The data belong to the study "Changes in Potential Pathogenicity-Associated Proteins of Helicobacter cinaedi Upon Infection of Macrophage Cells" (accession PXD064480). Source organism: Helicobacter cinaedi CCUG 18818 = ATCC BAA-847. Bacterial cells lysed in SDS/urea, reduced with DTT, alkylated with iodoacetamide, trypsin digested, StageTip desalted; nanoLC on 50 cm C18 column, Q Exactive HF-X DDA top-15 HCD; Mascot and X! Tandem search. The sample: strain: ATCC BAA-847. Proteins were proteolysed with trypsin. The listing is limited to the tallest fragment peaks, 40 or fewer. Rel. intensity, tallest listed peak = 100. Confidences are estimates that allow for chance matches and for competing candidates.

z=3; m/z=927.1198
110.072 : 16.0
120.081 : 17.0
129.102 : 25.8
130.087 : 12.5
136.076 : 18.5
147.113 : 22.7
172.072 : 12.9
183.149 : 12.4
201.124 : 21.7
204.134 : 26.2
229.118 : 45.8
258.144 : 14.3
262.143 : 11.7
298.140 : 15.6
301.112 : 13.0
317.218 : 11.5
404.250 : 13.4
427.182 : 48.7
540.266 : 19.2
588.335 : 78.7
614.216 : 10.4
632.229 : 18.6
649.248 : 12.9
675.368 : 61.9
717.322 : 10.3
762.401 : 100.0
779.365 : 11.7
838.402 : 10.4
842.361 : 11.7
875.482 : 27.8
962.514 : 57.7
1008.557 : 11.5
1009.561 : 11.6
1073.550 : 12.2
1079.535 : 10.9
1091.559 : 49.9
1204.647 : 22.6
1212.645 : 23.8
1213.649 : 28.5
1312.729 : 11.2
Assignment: GNESFNPLTQNTSNALESLSSPSSLGK (0.99)
Mods: none
Monoisotopic mass: 2778.3308 Da
Precursor error: +2.4 ppm
Cleavages seen: 13 of 26
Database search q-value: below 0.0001
Neutral mass: 2778.338 Da
Matched peaks: 120.08 is immonium F, 129.10 is y(1)-H2O, 130.09 is y(1)-NH3, 147.11 is y(1), 172.07 is b(2), 201.12 is SL internal, 204.13 is y(2), 258.14 is SLG internal, 301.11 is b(3), 317.22 is y(3), 404.25 is y(4), 588.34 is y(6), 632.23 is b(6)-NH3, 675.37 is y(7), 762.40 is y(8), 842.36 is b(8)-NH3, 875.48 is y(9), 962.51 is y(10), 1073.55 is y(11)-H2O, 1091.56 is y(11), 1204.65 is y(12)